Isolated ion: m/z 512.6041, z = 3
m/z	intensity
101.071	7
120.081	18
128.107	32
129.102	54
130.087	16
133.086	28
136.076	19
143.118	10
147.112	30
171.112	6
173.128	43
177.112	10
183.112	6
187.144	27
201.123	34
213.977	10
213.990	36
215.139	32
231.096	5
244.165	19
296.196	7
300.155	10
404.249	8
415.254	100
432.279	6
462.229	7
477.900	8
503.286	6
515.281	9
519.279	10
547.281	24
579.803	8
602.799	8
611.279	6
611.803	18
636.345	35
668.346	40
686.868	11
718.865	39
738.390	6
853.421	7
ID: VTLEGLKM(+15.99)EN(+0.98)GSLK, 0.98
PTMs: oxidation on M8 and deamidation on N10
Mass error: -0.5 ppm
Share of listed intensity explained: 51%
Cleavages seen: 8 of 13
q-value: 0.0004
Species: Mus musculus
Precursor neutral mass: 1534.790 Da
What each peak is:
y1-H2O	129.10
a2	173.13
y12^2	668.35
y13^2	718.87
y12-CH4SO^2	636.35
b2	201.12
y1	147.11
y10^2	547.28
y11^2	611.80
y1-NH3	130.09
y13-CH4SO^2	686.87
int LEG	300.16
y5	519.28
y10-CH4SO^2	515.28
y11-H2O^2	602.80
y11-CH4SO^2	579.80
y4	404.25
y8^2	462.23
b3-H2O	296.20
b2-H2O	183.11

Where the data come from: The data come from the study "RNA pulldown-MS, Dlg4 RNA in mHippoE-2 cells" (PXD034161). Species of origin: Mus musculus. Recorded for this sample: strain: mHippoE-2; material: hippocampal cell line lysate; extract: RNA pulldown, streptavidin-agarose, biotin elution. The digest was prepared with trypsin. Measured on Q Exactive HF.